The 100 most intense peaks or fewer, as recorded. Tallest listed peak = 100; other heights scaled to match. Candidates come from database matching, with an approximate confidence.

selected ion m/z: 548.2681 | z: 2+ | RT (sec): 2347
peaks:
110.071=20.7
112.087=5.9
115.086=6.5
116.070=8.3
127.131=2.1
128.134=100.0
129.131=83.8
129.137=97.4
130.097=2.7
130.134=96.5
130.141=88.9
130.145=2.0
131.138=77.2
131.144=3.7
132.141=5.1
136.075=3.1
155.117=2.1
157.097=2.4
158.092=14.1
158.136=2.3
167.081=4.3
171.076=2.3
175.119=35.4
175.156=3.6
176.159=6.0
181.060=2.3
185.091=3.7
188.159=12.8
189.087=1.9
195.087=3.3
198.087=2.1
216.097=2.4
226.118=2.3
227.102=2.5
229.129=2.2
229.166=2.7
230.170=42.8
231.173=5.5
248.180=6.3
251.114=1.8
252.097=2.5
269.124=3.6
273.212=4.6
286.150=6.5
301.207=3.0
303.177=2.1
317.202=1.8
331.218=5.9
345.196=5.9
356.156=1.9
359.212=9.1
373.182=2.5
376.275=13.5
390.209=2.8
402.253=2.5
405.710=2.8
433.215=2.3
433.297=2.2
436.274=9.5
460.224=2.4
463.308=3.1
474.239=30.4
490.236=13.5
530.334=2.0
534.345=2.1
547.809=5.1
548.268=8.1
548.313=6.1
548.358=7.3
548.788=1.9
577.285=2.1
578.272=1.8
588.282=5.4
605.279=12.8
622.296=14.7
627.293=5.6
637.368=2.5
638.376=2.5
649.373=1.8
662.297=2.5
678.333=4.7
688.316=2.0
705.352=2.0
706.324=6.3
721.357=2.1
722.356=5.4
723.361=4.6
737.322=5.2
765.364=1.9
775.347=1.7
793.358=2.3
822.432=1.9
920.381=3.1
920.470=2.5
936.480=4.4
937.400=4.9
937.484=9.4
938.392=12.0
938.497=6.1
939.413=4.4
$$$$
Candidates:
  (tmt)-EN(deam)MTSQR | confident
Modified residues: a TMT 6/10/11-plex tag on the N-terminus and deamidation on N2
Chemical formula: C40[13C]4H75N12[15N]O17S
Precursor error: -1.2 ppm
Explained intensity: 73%
Bonds covered: 6 of 6
Organism: Homo sapiens
Observed mass: 1094.522 Da
Order not fixed by the main ion series: none
Matched peaks: 128.134 tag reporter, 129.137 tag reporter, 130.134 tag reporter, 130.141 tag reporter, 129.131 tag reporter, 131.138 tag reporter, 230.170 cleaved tag, 175.119 y1, 474.239 b2, 622.296 y5, 158.092 y1-NH3, 605.279 b3, 359.212 b1, 548.268 precursor++, 286.150 y2-NH3, 706.324 b4, 112.087 immonium R-NH3, 331.218 a1, 231.173 cleaved tag isotope, 737.322 y6, 132.141 tag reporter isotope, 678.333 a4, 131.144 tag reporter, 390.209 y3, 373.182 y3-NH3, 793.358 b5, 577.285 a3, 303.177 y2, 127.131 tag reporter, 130.145 tag reporter, 688.316 b4-H2O, 765.364 a5, 775.347 b5-H2O

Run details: The sample comes from Homo sapiens. Cells treated with JPH203 for 1 day; proteins digested, TMT-labelled, phosphopeptides enriched by immobilized metal affinity chromatography (IMAC) or whole proteome analysed; fractionated; LC-MS/MS on Q Exactive with MS2-based TMT quantitation. The sample: strain: KKU-213; material: biliary tract cancer cells; extract: whole proteome. Digest: trypsin. Instrument for these spectra: Q Exactive.